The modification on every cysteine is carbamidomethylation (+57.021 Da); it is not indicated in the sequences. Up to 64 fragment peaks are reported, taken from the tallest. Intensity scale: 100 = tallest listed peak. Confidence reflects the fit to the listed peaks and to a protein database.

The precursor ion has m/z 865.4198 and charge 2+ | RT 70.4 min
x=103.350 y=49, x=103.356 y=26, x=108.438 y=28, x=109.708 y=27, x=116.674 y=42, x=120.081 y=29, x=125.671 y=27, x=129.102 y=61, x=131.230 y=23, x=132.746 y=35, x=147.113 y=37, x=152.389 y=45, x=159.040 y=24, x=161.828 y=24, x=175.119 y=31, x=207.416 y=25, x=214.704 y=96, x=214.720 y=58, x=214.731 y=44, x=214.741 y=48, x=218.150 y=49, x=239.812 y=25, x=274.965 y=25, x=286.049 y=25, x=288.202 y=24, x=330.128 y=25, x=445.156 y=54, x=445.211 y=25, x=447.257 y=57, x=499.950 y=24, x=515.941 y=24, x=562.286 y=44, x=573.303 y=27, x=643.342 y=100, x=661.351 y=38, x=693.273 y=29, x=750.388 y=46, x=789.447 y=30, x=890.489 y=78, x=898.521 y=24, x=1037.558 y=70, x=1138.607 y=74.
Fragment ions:
147.113 → y1
218.150 → y2
447.257 → y4
562.286 → y5
661.351 → y6
789.447 → y7
890.489 → y8
1037.558 → y9
1138.607 → y10
643.342 → y11²⁺
750.388 → y13²⁺
330.128 → b3
445.156 → b4
693.273 → b6
129.102 → y1-H2O
120.081 → imm F
Match: DDVDFTFTKVDTQAK
Estimated probability: 99%
Precursor error: +2.5 ppm; Cleavages seen: 12 of 14; Neutral mass: 1728.825 Da; Termini: one end was not made by the enzyme

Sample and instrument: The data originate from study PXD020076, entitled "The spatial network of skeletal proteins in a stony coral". Sample species: Stylophora pistillata. Bleached skeletal powder cross-linked with BS3 (5 or 10 mM), decalcified in 0.5 M EDTA into soluble and insoluble fractions, SDS-PAGE stacked, in-gel trypsin digestion; C18 reversed-phase LC-MS/MS on Q Exactive HF, cross-link search. Sample details: material: skeleton (cleaned skeletal powder); treatment: BS3 cross-linking; extract: EDTA-soluble skeletal organic matrix. Cleavage enzyme: trypsin. Tandem mass spectra were obtained on Q Exactive HF.